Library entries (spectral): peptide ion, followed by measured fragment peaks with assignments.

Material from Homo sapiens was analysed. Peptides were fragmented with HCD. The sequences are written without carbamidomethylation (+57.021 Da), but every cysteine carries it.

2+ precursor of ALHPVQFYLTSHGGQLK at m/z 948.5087
[101.071,42] (imm. Q), [110.071,999] (imm. H), [120.081,82] (imm. F)
[129.102,294] (y1-H2O), [130.086,40] (y1-NH3), [136.075,87] (imm. Y)
[138.066,86], [143.117,91], [147.113,87] (y1)
[157.132,30] (a2), [169.133,50] (int PV-CO), [175.119,70]
[187.144,34] (int LT-CO), [197.128,51] (int PV), [215.139,37] (int LT)
[235.119,119] (int HP), [243.133,37], [251.149,40] (int LH)
[260.197,66] (y2), [278.197,71], [282.144,88]
[304.177,342] (b3-H2O), [315.164,35], [316.175,62]
[322.187,913] (b3), [325.187,112] (int PVQ), [364.163,49]
[502.296,121] (y5), [518.306,36] (b5), [576.240,59]
[639.354,102] (y6), [646.367,34] (b6), [681.336,38] (y12-NH3^2+)
[704.351,37], [726.388,104] (y7), [727.376,43]
[767.432,86], [783.400,31], [787.919,95] (y14^2+)
[819.402,49], [826.900,32], [827.432,133] (y8)
[847.442,207] (y15-H2O^2+), [856.450,79] (y15^2+), [883.570,69]
[884.563,84], [897.427,68], [934.420,41]
[940.523,84] (y9), [946.524,49], [1103.582,79] (y10)
[1250.655,70] (y11), [1251.642,72], [1279.612,21]
[1315.639,62], [1316.624,40], [1320.602,45]
[1361.654,37], [1378.705,56] (y12), [1379.690,39]
[1428.712,41], [1477.751,59], [1557.789,41] (y14-NH3)
[1574.832,418] (y14)
Conf.: almost certain

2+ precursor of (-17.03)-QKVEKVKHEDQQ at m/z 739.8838
[110.072,58] (imm. H), [126.055,126], [127.039,42]
[129.102,271], [130.051,114] (y1-NH3), [138.055,348]
[147.076,324] (y1), [168.066,239], [186.076,166]
[204.087,479], [213.045,55], [222.123,44] (b2-H2O)
[240.135,442] (b2), [244.094,47] (int DQ), [257.125,380] (y2-H2O)
[258.109,322] (y2-NH3), [275.137,257] (y2), [321.194,139] (b3-H2O)
[339.204,291] (b3), [351.168,49], [357.213,60] (int KVE)
[366.140,71], [373.138,60] (y3-NH3), [390.163,67] (y3)
[422.245,44], [468.248,305] (b4), [519.205,59] (y4)
[570.787,125] (y9^2+), [593.827,53], [596.336,253] (b5)
[602.822,338] (b10^2+), [611.337,127], [620.320,51] (y10^2+)
[620.823,125], [637.870,65], [656.265,643] (y5)
[657.847,162] (b11-H2O^2+), [658.339,197] (b11-NH3^2+), [666.851,999] (b11^2+)
[667.344,410], [675.855,232] (y11-NH3^2+), [677.394,240] (b6-H2O)
[695.413,602] (b6), [721.874,43], [722.367,142]
[722.864,155], [730.878,564] (precursor-H2O^2+), [731.374,690] (precursor-NH3^2+)
[767.334,64] (y6-NH3), [784.358,470] (y6), [823.502,252] (b7)
[866.426,42], [883.425,332] (y7), [942.557,289] (b8-H2O)
[960.567,59] (b8), [994.505,57] (y8-NH3), [1011.518,261] (y8)
[1089.606,334] (b9), [1122.550,42] (y9-H2O), [1140.558,199] (y9)
[1204.635,593] (b10), [1205.622,199], [1239.623,49] (y10)
[1332.682,111] (b11)
Conf.: almost certain

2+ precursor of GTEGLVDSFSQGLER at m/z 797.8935
[110.072,57], [120.082,105] (imm. F), [129.103,48]
[131.082,44] (a2), [136.076,52], [141.066,117] (b2-H2O)
[143.119,51] (int GL-CO), [156.078,59], [159.077,77] (b2)
[159.093,96], [169.062,58] (int EG-H2O), [171.113,59] (int GL)
[173.129,74], [175.120,184] (y1), [186.089,37] (int QG)
[187.072,124] (int EG), [199.146,42], [209.129,82]
[213.088,54], [217.083,66], [227.139,60]
[228.135,62], [235.121,184], [253.131,174]
[254.151,95], [270.109,122] (b3-H2O), [282.145,65] (int EGL-H2O)
[288.119,63] (b3), [300.155,75] (int EGL), [304.163,106] (y2)
[327.132,125] (b4-H2O), [338.172,85], [339.169,37]
[345.142,45] (b4), [353.221,63], [356.183,42]
[358.178,40], [388.203,38], [399.187,56]
[412.219,122], [417.249,38] (y3), [422.205,118]
[426.202,45], [430.232,116] (a5), [433.226,105]
[440.216,291] (b5-H2O), [458.226,58] (b5), [474.270,196] (y4)
[511.289,56], [539.285,133] (b6-H2O), [557.273,60]
[585.304,64] (y5-NH3), [602.329,78] (y5), [672.338,37] (y6-NH3)
[689.362,341] (y6), [836.430,246] (y7), [923.463,641] (y8)
[936.527,39], [1020.475,103] (y9-H2O), [1038.489,999] (y9)
[1119.551,56] (y10-H2O), [1137.559,653] (y10), [1250.655,54] (y11)
[1307.669,87] (y12)
Conf.: almost certain

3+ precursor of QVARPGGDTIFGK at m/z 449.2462
[101.072,126] (a1), [112.088,104] (imm. R-NH3), [115.087,55]
[120.081,779] (imm. F), [129.102,519] (y1-H2O), [130.087,256] (y1-NH3)
[136.076,56], [147.113,445] (y1), [155.118,54]
[169.098,45], [182.129,144], [183.113,658]
[186.124,224] (y2-H2O), [187.108,59] (y2-NH3), [187.144,233] (int TI-CO)
[200.139,241] (a2), [204.134,743] (y2), [210.124,58] (b2-H2O)
[211.123,79], [215.140,82] (int TI), [228.146,56] (int AR)
[234.124,108], [327.130,107] (int PGGD), [351.203,582] (y3)
[355.070,64], [382.195,126] (b8-H2O^2+), [423.714,57]
[432.720,347] (b9-H2O^2+), [438.246,418] (b4-NH3), [443.243,999] (precursor-H2O^3+)
[446.232,160] (y9^2+), [464.291,109] (y4), [475.268,88]
[480.259,51], [489.263,167] (b10-H2O^2+), [524.285,109] (y10^2+)
[550.795,57] (y11-H2O^2+), [554.265,84], [559.803,594] (y11^2+)
[562.794,60] (b11-H2O^2+), [565.338,96] (y5), [591.307,47] (b12-H2O^2+)
[592.320,57] (b6-NH3), [596.350,64], [600.319,63] (b12^2+)
[609.337,107], [614.390,45], [635.318,89]
[649.343,62] (b7-NH3), [655.317,68], [664.852,61]
[681.358,44], [685.426,94], [764.369,247] (b8-NH3)
[768.397,120], [792.366,54], [794.396,73] (y8)
[846.422,78], [847.416,89], [864.431,160] (b9-H2O)
[865.423,227] (b9-NH3), [891.458,112] (y9), [915.472,83]
[977.515,93] (b10-H2O)
Conf.: almost certain